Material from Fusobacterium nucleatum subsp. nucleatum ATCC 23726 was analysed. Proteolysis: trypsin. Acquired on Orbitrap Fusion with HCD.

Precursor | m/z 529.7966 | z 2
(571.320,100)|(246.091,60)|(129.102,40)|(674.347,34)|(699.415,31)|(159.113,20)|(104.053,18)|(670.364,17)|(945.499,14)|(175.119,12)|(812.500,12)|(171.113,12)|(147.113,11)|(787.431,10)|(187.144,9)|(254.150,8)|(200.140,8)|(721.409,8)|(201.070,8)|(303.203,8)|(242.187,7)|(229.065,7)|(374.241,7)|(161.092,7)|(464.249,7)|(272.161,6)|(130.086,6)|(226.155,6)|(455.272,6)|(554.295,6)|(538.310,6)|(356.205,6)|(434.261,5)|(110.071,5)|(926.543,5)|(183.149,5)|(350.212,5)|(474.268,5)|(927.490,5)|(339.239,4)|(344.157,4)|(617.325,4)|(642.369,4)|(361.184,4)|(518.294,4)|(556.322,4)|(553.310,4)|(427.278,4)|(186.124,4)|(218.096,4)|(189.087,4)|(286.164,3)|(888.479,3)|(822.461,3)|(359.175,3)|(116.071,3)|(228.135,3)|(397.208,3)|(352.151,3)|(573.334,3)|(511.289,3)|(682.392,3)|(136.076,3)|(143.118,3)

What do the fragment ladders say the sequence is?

Charge 2+ and m/z 529.7966 put the neutral mass of the precursor at 1057.579 Da.

From the C-terminus, the y series, with water plus one proton (19.018) as its origin:
y1 147.113: +128.095 = K
y? 303.203: +156.090 = a gap (could be R, or G + V, in either order)
y? 374.241: +71.038 = A
y? 617.325: +243.084 = a gap (could be D + Q, or E + N, or G + W, in either order)
y? 674.347: +57.022 = G
y? 787.431: +113.084 = L/I
y? 888.479: +101.048 = T
y? 945.499: +57.020 = G
Going from the last y ion to the whole peptide (MH+): 113.09 = L/I

b ions in order from the N-terminus, measured from a proton (1.007):
b2 171.113: +170.106 = a gap (could be A + V, or G + L/I, in either order)
b3 272.161: +101.048 = T

Combined: LGTLG[gap 243.084]A[gap 156.090]K. These steps give only the mass of each gap. L stands for leucine or isoleucine, which have the same mass.

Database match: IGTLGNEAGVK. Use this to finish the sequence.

243.084: NE, 243.086 by calculation
156.090: GV, 156.090 by calculation
Its calculated mass is 1057.577 Da, and the precursor gives 1057.579.

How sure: 0.99
Fragment annotation: [(129.102, "y1-H2O"), (130.086, "y1-NH3"), (143.118, "a2"), (147.113, "y1"), (171.113, "b2"), (228.135, "int AGV"), (254.150, "b3-H2O"), (272.161, "b3"), (303.203, "y3"), (374.241, "y4"), (464.249, "y10-H2O^2"), (617.325, "y6"), (674.347, "y7"), (787.431, "y8"), (888.479, "y9"), (927.490, "y10-H2O"), (945.499, "y10")]
Another precursor seems to contribute: MNIKPIGER (2+), giving y1 175.119, b2 246.091, b3 359.175, y3 361.184, y4 474.268, y5 571.320, y6 699.415, y7 812.500, y8 926.543